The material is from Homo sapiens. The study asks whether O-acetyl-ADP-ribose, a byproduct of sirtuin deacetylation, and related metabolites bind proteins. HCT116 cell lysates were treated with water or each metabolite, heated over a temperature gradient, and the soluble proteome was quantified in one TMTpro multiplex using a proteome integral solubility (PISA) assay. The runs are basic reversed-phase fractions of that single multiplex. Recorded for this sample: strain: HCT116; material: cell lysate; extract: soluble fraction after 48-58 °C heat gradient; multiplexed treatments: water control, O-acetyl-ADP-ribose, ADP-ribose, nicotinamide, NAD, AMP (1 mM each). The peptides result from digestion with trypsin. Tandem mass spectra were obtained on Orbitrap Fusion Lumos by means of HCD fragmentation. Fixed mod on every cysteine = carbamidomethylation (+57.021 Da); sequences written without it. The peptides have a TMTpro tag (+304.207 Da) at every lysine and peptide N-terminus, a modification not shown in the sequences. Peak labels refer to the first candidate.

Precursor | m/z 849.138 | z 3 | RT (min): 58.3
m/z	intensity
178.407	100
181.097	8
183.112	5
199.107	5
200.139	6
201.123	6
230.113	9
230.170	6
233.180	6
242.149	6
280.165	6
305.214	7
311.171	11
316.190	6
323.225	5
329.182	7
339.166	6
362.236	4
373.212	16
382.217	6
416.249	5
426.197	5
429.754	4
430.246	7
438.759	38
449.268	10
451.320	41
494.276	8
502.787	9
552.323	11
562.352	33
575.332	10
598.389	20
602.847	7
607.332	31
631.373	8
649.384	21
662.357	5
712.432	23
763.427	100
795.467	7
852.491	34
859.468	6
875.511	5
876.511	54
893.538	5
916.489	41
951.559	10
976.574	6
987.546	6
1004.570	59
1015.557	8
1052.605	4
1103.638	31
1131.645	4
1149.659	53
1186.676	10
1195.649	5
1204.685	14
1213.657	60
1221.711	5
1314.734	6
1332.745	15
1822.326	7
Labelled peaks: {"451.320": "y1", "598.389": "y2", "712.432": "y3", "859.468": "y4", "916.489": "y5", "1015.557": "y6", "1213.657": "y8", "607.332": "y8++", "362.236": "b1", "449.268": "b2", "562.352": "b3", "649.384": "b4", "763.427": "b5", "876.511": "b6", "1004.570": "b7", "1103.638": "b8", "1204.685": "b9", "1332.745": "b10", "795.467": "y4-CH4SO", "852.491": "y5-CH4SO", "951.559": "y6-CH4SO", "1052.605": "y7-CH4SO", "1149.659": "y8-CH4SO", "1195.649": "y8-H2O", "575.332": "y8-CH4SO++", "662.357": "y9-H2O++", "631.373": "b4-H2O", "987.546": "b7-NH3", "1186.676": "b9-H2O", "1314.734": "b10-H2O", "976.574": "a7", "181.097": "internal PT-H2O", "183.112": "internal SL-H2O", "199.107": "internal PT", "201.123": "internal SL", "230.113": "internal TQ", "242.149": "internal LQ", "311.171": "internal QVT-H2O", "329.182": "internal QVT", "305.214": "tag ion"}
What it could be:
1. GSLSNLQVTQPTVGM[+15.9949]NFK (0.99)
Chemical formula: C99[13C]14H187N25[15N]4O34S
Theoretical neutral mass: 2544.3867 Da
Share of listed intensity explained: 74%
Bond coverage: 16 of 17
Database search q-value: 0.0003
Taxon: Homo sapiens
Specificity: one end was not made by the enzyme
Order not fixed by the main ion series: P11-T12